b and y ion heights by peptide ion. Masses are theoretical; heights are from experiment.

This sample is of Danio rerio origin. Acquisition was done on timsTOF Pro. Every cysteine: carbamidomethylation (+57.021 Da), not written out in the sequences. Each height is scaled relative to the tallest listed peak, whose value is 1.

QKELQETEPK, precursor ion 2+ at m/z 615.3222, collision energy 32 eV
(244.166, 0.33) [y2+]; (257.161, 0.23) [b2+]; (373.208, 0.32) [y3+];
(386.203, 1.00) [b3+]; (474.256, 0.73) [y4+]; (499.287, 0.24) [b4+];
(603.298, 0.64) [y5+]; (627.346, 0.08) [b5+]; (731.357, 0.47) [y6+];
(756.389, 0.26) [b6+]; (844.441, 0.42) [y7+]; (857.436, 0.08) [b7+];
(973.484, 0.47) [y8+]; (986.479, 0.15) [b8+]

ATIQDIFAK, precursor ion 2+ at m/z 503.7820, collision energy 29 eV
(218.150, 0.51) [y2+]; (365.218, 0.62) [y3+]; (414.235, 0.53) [b4+];
(478.302, 0.61) [y4+]; (529.262, 0.38) [b5+]; (593.329, 1.00) [y5+];
(642.346, 0.31) [b6+]; (721.388, 0.41) [y6+]; (789.414, 0.07) [b7+];
(834.472, 0.53) [y7+]; (860.451, 0.30) [b8+]; (935.520, 0.30) [y8+]

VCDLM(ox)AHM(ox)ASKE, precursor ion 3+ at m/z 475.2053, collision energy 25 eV
(363.187, 0.27) [y3+]; (375.133, 0.07) [b3+]; (395.182, 0.38) [y7++];
(434.225, 0.46) [y4+]; (468.699, 0.39) [y8++]; (488.217, 0.32) [b4+];
(525.241, 0.32) [y9++]; (574.730, 0.20) [b10++]; (581.260, 0.20) [y5+];
(582.755, 0.51) [y10++]; (635.253, 0.14) [b5+]; (638.778, 0.53) [b11++];
(662.770, 1.00) [y11++]; (706.290, 0.07) [b6+]; (718.319, 0.28) [y6+];
(789.356, 0.39) [y7+]; (936.391, 0.26) [y8+]; (1049.475, 0.15) [y9+]

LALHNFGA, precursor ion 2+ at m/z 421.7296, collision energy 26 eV
(294.145, 0.33) [y3+]; (408.188, 0.17) [y4+]; (435.271, 0.44) [b4+];
(545.247, 0.79) [y5+]; (549.314, 0.44) [b5+]; (658.331, 0.39) [y6+];
(696.383, 0.48) [b6+]; (729.368, 1.00) [y7+]; (753.404, 0.34) [b7+]

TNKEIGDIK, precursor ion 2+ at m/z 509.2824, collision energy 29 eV
(432.245, 1.00) [y4+]; (473.235, 0.51) [b4+]; (545.329, 0.75) [y5+];
(586.320, 0.13) [b5+]; (674.372, 0.13) [y6+]; (758.368, 0.27) [b7+];
(802.467, 0.30) [y7+]; (871.452, 0.14) [b8+]

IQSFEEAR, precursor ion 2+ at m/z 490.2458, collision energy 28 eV
(242.150, 0.16) [b2+]; (246.156, 0.24) [y2+]; (329.182, 0.14) [b3+];
(375.199, 0.14) [y3+]; (504.241, 0.27) [y4+]; (605.293, 0.07) [b5+];
(651.310, 0.15) [y5+]; (738.342, 1.00) [y6+]; (805.373, 0.05) [b7+];
(866.400, 0.11) [y7+]

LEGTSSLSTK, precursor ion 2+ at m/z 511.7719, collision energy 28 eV
(243.134, 0.02) [b2+]; (248.160, 0.04) [y2+]; (300.155, 0.07) [b3+];
(335.193, 0.11) [y3+]; (401.203, 0.19) [b4+]; (448.277, 0.06) [y4+];
(535.309, 0.21) [y5+]; (575.267, 0.08) [b6+]; (622.341, 0.21) [y6+];
(723.388, 0.16) [y7+]; (775.383, 0.07) [b8+]; (780.410, 1.00) [y8+];
(909.452, 0.21) [y9+]

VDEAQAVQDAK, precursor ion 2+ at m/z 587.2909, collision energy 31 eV
(215.103, 0.37) [b2+]; (218.150, 0.12) [y2+]; (333.177, 0.45) [y3+];
(344.145, 0.23) [b3+]; (415.182, 0.29) [b4+]; (461.235, 1.00) [y4+];
(543.241, 0.10) [b5+]; (560.304, 0.55) [y5+]; (614.278, 0.95) [b6+];
(631.341, 0.23) [y6+]; (713.346, 0.10) [b7+]; (759.400, 0.70) [y7+];
(830.437, 0.92) [y8+]; (841.405, 0.43) [b8+]; (956.432, 0.38) [b9+];
(959.479, 0.33) [y9+]; (1074.506, 0.34) [y10+]

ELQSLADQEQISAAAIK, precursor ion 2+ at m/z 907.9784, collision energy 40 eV
(260.197, 0.14) [y2+]; (371.193, 0.97) [b3+]; (402.271, 0.97) [y4+];
(458.225, 0.44) [b4+]; (473.308, 0.42) [y5+]; (560.340, 0.57) [y6+];
(571.309, 0.36) [b5+]; (642.346, 1.00) [b6+]; (673.424, 0.33) [y7+];
(757.373, 0.81) [b7+]; (801.483, 0.38) [y8+]; (885.431, 0.74) [b8+];
(930.525, 0.26) [y9+]; (1058.584, 0.62) [y10+]; (1142.532, 0.29) [b10+];
(1173.611, 0.60) [y11+]; (1244.648, 0.14) [y12+]

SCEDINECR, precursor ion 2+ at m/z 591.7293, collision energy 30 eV
(248.070, 0.63) [b2+]; (335.150, 0.40) [y2+]; (377.113, 0.38) [b3+];
(464.192, 0.14) [y3+]; (492.139, 0.40) [b4+]; (578.235, 0.76) [y4+];
(605.224, 0.34) [b5+]; (691.319, 1.00) [y5+]; (719.266, 0.39) [b6+];
(806.346, 0.37) [y6+]; (848.309, 0.29) [b7+]; (935.389, 0.11) [y7+]

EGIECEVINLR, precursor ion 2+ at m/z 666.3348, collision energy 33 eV
(288.203, 0.23) [y2+]; (300.155, 0.07) [b3+]; (402.246, 1.00) [y3+];
(429.198, 0.23) [b4+]; (515.330, 0.73) [y4+]; (589.229, 0.08) [b5+];
(614.398, 0.56) [y5+]; (718.271, 0.07) [b6+]; (743.441, 0.60) [y6+];
(817.340, 0.23) [b7+]; (903.472, 0.57) [y7+]; (930.424, 0.07) [b8+];
(1032.514, 0.41) [y8+]; (1145.598, 0.16) [y9+]